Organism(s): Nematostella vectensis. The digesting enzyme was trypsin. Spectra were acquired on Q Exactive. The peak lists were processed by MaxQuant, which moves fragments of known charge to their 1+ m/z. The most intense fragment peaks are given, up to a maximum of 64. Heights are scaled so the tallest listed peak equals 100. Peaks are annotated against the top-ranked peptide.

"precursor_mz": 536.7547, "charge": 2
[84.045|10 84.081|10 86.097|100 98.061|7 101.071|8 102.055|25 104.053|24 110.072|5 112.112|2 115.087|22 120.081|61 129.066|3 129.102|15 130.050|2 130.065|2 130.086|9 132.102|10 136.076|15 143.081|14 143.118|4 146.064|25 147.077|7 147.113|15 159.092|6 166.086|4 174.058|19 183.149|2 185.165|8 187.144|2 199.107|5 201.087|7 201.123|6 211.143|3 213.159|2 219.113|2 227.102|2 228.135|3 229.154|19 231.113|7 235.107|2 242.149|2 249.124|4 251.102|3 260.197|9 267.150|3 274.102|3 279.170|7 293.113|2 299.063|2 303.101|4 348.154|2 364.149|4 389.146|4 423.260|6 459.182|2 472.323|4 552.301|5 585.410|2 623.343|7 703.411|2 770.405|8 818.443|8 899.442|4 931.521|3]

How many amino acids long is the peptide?
A total of 8 residues.

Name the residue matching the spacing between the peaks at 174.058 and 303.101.
The residue matching the gap of 129.043 is glutamate (E), residue mass 129.043.

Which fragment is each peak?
[(147.113, "y1"), (260.197, "y2"), (423.260, "y3"), (552.301, "y4"), (623.343, "y5"), (770.405, "y6"), (899.442, "y7"), (174.058, "b1"), (303.101, "b2"), (129.102, "y1-H2O"), (130.086, "y1-NH3"), (146.064, "a1"), (201.087, "int. AE"), (219.113, "int. FA"), (293.113, "int. EY"), (348.154, "int. EFA"), (364.149, "int. AEY"), (84.045, "imm E-H2O"), (84.081, "imm K-NH3"), (86.097, "imm L/I"), (102.055, "imm E"), (104.053, "imm M"), (120.081, "imm F"), (136.076, "imm Y")]

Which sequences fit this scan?
(ac)-MEFAEYIK
Confidence: 0.99

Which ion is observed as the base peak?
The peak at m/z 86.097 is imm L/I: the immonium ion of leucine or isoleucine.

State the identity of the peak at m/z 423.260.
Identity of m/z 423.260: y3 - the last 3 residues (YIK), charge 1+.

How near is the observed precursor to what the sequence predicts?
With a calculated m/z of 536.7546, the error comes to +0.2 ppm.

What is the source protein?
Myotubularin phosphatase domain-containing protein (NEMVEDRAFT_v1g173464, A7SR96), residues 1 to 8.